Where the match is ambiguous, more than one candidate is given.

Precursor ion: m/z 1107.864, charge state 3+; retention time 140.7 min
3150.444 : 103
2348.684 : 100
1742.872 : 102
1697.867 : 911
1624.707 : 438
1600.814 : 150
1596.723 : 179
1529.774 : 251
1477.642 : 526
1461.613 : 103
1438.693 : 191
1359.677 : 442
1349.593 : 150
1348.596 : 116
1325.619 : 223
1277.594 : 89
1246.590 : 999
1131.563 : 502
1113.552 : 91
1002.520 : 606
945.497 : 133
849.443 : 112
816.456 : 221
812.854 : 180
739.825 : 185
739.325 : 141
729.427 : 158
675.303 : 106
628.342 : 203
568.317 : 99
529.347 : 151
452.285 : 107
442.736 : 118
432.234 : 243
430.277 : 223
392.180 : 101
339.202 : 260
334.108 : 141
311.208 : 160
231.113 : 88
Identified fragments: {"339.202": "int PAGL", "430.277": "y4", "432.234": "b3", "452.285": "int PAGLI", "529.347": "y5", "729.427": "y7", "739.325": "b12²⁺", "739.825": "b12²⁺ 13C", "812.854": "b13²⁺", "816.456": "y8", "849.443": "y17²⁺", "945.497": "y9", "1002.520": "y10", "1113.552": "y11-H2O", "1131.563": "y11", "1246.590": "y12", "1348.596": "b11", "1349.593": "b11 13C", "1359.677": "y13", "1477.642": "b12", "1529.774": "y15", "1600.814": "y16", "1624.707": "b13", "1697.867": "y17"}
Potential peptides:
1. QFRPPMGC[Carbamidomethyl]C[Carbamidomethyl]TLEFPAGLIDEGESAEVAALR | 99%
Modified residues: carbamidomethylation on C8 and carbamidomethylation on C9; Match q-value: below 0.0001; Source protein: ADP-sugar pyrophosphatase (nudt5, A0A8C4HKX2); Location: 83-112; Stretches of unproven order: Q1-R3, P4-L11, G16-L17, A24-E25, A27-R30

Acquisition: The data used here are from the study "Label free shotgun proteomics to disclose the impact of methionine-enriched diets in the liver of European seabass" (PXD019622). The biological material was derived from Dicentrarchus labrax. Sample details: material: liver; time: 85 days of feeding. For digestion, trypsin was used. For these measurements the instrument was Q Exactive.